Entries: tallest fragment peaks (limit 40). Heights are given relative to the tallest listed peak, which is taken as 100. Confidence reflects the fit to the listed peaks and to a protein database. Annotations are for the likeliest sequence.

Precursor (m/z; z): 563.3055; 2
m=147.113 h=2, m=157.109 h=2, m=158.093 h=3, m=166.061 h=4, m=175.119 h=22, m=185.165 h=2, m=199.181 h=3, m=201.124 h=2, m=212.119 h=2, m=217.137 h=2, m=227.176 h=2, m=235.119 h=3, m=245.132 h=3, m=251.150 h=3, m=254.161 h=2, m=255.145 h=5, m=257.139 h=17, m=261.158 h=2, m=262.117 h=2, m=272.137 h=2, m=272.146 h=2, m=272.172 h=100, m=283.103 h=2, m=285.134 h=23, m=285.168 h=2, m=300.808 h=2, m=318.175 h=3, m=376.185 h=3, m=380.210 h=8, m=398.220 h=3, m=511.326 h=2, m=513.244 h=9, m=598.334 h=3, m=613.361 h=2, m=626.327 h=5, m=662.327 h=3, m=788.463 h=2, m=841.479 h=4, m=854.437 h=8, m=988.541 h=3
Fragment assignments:
175.119 y1
272.172 y2
613.361 y5
841.479 y7
988.541 y8
285.134 b2
398.220 b3
513.244 b4
626.327 b5
854.437 b7
157.109 y1-H2O
158.093 y1-NH3
254.161 y2-H2O
255.145 y2-NH3
380.210 b3-H2O
257.139 a2
598.334 a5
199.181 int(II-CO)
227.176 int(II)
261.158 int(FL)
376.185 int(FLD)
Sequences that fit:
1. HFLDIIDPR | 99%
Elemental formula: C52H80N14O14; Error: -1.2 ppm; Share of listed intensity explained: 83%; Cleavages seen: 7 of 8; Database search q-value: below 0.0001; Source protein: Sideroflexin-5 (Sfxn5, Q8CFD0); Protein positions: 45-53; Organism: Rattus norvegicus; Neutral mass: 1124.596 Da; Stretches of unproven order: I6-D7

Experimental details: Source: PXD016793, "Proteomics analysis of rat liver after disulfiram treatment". Source organism: Rattus norvegicus. Digestion enzyme: trypsin. Instrument: Q Exactive (fragmentation by HCD).